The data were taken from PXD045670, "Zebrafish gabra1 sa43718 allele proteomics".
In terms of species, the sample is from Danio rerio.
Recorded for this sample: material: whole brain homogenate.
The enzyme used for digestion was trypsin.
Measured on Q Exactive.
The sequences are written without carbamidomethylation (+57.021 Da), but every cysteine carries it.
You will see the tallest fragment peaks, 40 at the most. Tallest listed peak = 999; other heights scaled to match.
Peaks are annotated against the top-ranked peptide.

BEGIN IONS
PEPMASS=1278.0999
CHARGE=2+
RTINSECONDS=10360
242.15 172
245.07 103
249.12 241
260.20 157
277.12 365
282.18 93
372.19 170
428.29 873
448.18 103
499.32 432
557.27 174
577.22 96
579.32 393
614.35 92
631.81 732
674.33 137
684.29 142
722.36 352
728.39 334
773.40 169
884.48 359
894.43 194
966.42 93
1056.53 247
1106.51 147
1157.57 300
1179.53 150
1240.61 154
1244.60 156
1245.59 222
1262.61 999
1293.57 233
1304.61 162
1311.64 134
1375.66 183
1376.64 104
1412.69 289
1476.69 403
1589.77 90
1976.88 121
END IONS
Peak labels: {"y5+": 579.32, "y8+": 894.43, "y11+": 1262.61, "y11++": 631.81, "b7+": 674.33, "b8+": 773.40, "b12+": 1293.57, "b18+": 1976.88, "y11-H2O+": 1244.60, "y11-NH3+": 1245.59, "PRDAED internal": 684.29}
Match: GGPPFAFVEFEDPRDAEDAVYAR, 0.60
Measured neutral mass: 2554.185 Da